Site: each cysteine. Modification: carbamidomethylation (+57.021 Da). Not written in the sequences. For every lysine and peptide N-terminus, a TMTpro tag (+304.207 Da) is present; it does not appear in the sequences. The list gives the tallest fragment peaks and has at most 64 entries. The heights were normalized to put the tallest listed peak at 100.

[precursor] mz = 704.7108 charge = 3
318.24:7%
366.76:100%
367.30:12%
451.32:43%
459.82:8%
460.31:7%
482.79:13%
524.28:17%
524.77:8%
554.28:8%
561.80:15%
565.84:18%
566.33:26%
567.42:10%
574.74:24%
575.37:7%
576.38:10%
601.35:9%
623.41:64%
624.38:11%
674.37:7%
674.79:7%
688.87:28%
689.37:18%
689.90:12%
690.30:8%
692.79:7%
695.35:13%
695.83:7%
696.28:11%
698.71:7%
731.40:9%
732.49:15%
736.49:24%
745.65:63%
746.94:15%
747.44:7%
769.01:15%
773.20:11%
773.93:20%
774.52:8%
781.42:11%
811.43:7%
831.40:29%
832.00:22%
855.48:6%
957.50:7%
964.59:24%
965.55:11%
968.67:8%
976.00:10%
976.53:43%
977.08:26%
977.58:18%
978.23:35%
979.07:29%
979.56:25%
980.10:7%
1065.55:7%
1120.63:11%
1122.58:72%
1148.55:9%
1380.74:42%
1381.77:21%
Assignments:
mz,ion
366.76,b4²⁺
451.32,y1
459.82,b6²⁺
482.79,y6²⁺
524.28,b7²⁺
565.84,b8-H2O²⁺
566.33,y2
567.42,y2 isotope
574.74,b8²⁺
623.41,y3
624.38,y3 isotope
688.87,b10²⁺
698.71,precursor-H2O³⁺
732.49,b4
736.49,y4
745.65,b11²⁺
773.93,b12²⁺
831.40,b13²⁺
964.59,y6
965.55,y6 isotope
1065.55,y7
1148.55,b8
1380.74,y10
1381.77,y10 isotope
Sequence: RVGN(deam)GEETPMIGDK
Confidence: very likely
Other contenders: none in contention
Chemical formula: C77[13C]14H152N20[15N]4O30S | Calculated monoisotopic mass: 2111.1178 Da | Error: -3.4 ppm | Explained intensity: 52% | Protein's organism: Homo sapiens | Neutral mass: 2111.111 Da | Order taken from the database: R1-N4, G5-E6, P9-M10

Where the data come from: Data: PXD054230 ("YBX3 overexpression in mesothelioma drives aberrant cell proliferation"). Organism: Homo sapiens. Conditions of this sample: material: cultured cells; mixed conditions: mesothelioma patient-derived cell lines 7T, 8T, 13T and healthy primary control cells. The protein sample was treated with trypsin for digestion. Setup: Orbitrap Fusion Lumos, CID. Fragment m/z values are accurate only to about 0.5.